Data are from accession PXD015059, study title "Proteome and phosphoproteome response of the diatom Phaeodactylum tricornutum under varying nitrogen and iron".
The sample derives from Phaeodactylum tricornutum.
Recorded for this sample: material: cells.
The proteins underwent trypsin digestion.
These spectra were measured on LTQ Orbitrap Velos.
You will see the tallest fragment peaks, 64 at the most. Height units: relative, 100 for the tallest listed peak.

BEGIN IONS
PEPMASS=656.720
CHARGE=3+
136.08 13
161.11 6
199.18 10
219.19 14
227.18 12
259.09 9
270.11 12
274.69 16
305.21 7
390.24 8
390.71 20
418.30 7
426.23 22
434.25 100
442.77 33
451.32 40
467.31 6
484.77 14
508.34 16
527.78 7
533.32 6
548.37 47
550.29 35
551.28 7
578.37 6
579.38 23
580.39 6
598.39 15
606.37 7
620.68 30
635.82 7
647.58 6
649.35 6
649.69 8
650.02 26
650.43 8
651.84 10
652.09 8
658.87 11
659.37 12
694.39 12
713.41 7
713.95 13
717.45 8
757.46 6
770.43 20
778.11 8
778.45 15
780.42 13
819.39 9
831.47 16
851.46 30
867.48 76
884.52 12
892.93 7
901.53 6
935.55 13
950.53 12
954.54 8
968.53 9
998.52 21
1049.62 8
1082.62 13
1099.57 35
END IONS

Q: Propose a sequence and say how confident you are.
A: LLYYIANVVVNGTPK[iTRAQ8plex] (confident)

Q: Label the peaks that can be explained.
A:
ion	m/z
y2	548.37
y1	451.32
b7	851.46
y2 2+	274.69
imm Y	136.08
b2	227.18
b8	950.53
a2	199.18
b3	390.24
b9	1049.62
y6-H2O	901.53

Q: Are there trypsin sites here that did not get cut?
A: Zero missed sites.

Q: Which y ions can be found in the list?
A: y1 and y2.

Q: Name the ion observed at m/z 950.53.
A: m/z 950.53 = b8; the first 8 residues (LLYYIANV), charge 1+.

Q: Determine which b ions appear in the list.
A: b2, b3, b7, b8 and b9.